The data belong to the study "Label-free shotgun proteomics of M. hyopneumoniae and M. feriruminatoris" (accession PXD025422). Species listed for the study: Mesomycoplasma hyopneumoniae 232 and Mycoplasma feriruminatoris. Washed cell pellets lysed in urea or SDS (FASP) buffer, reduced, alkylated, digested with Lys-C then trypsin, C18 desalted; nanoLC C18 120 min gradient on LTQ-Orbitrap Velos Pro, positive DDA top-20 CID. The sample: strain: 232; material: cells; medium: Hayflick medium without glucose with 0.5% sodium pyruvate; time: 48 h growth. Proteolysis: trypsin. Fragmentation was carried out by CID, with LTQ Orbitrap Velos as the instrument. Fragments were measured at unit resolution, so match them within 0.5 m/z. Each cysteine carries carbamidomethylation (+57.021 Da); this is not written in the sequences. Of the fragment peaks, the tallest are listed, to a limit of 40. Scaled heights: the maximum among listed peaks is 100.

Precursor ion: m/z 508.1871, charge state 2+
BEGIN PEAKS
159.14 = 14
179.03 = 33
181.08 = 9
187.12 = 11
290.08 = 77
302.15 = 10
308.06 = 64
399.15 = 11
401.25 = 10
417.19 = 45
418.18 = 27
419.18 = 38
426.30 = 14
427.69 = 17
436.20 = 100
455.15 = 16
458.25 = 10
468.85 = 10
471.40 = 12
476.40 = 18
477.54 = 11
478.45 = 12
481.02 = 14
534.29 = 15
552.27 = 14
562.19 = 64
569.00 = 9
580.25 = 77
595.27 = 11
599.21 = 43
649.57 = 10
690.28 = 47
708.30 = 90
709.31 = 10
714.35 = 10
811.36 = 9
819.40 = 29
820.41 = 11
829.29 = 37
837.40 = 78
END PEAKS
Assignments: 179.03 is y1+ | 308.06 is y2+ | 436.20 is y3+ | 599.21 is y4+ | 714.35 is y5+ | 829.29 is y6+ | 187.12 is b2+ | 302.15 is b3+ | 417.19 is b4+ | 580.25 is b5+ | 708.30 is b6+ | 837.40 is b7+ | 290.08 is y2-H2O+ | 419.18 is y3-NH3+ | 399.15 is b4-H2O+ | 562.19 is b5-H2O+ | 690.28 is b6-H2O+ | 819.40 is b7-H2O+ | 159.14 is a2+ | 552.27 is a5+ | 709.31 is b6+ isotope | 820.41 is b7-H2O+ isotope
Possible peptides:
#1 SVDDYQEC, very strong
Monoisotopic mass: 1014.3600 Da | Error: -0.4 ppm | Explained intensity: 80% | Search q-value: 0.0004 | Protein match: Serotransferrin (TF, Q29443) | Organism: Bos taurus | Precursor neutral mass: 1014.360 Da | Peptide ends: one end was not made by the enzyme | Residues whose order the peaks leave open: S1-V2